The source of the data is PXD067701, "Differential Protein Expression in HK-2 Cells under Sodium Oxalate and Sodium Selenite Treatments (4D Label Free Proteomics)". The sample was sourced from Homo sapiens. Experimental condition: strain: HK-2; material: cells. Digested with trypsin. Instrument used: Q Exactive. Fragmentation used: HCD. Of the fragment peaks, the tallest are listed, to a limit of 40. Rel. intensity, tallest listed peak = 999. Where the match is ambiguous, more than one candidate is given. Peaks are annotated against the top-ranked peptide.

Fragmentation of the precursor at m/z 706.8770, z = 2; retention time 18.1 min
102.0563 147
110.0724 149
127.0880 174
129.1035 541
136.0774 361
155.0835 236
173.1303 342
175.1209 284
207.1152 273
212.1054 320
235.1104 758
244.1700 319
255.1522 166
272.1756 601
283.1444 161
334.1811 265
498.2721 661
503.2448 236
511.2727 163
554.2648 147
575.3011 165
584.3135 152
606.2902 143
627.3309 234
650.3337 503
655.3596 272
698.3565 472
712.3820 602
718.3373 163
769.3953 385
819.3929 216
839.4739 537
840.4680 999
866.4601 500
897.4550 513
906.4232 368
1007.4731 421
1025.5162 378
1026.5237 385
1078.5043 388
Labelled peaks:
immonium E 102.06
y1-H2O 129.10
y2 244.17
y12(2+) 650.33
prec-NH3(2+) 698.36
Candidate sequences: {"LPEEDSGELAKPK": "40%", "NPRSTVDAPTAAGR": "5%"}
The fragments do not clearly separate these candidates.